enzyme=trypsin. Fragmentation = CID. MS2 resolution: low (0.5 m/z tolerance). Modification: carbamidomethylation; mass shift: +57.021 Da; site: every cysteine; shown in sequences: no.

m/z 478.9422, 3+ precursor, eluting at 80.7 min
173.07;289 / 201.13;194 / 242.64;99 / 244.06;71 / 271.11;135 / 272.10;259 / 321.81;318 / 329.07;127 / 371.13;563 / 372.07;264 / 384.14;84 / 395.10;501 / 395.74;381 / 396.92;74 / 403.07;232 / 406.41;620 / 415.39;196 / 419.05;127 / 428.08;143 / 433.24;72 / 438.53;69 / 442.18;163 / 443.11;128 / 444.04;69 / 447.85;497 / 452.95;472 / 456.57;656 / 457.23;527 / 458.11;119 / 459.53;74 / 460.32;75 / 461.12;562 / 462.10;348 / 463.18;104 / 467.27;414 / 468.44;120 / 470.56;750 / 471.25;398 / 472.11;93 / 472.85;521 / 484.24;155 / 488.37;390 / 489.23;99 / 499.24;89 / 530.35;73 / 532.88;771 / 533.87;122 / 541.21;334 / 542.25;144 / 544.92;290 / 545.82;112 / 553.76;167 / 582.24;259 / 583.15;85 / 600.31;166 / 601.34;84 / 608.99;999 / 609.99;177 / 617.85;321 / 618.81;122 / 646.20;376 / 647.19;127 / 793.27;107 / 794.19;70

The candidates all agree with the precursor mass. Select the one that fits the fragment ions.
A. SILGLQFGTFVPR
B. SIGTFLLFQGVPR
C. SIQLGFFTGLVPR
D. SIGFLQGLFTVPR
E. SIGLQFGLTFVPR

C - SIQLGFFTGLVPR.

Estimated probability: 99%
What each peak is:
a_2 173.07
b_2 201.13
y_4^2 242.64
y_5^2 271.11
y_2 272.10
y_6^2 321.81
b_3 329.07
y_3 371.13
y_7^2 395.10
b_8-H2O^2 438.53
b_4 442.18
b_8^2 447.85
b_9-H2O^2 or y_4-NH3 467.27
precursor-H2O^3 472.85
y_4 484.24
b_5 499.24
b_10^2 532.88
y_5 541.21
y_5 M+1 542.25
y_10^2 553.76
b_11^2 582.24
y_11^2 617.85
b_6 646.20
b_6 M+1 647.19
b_7 793.27
b_7 M+1 794.19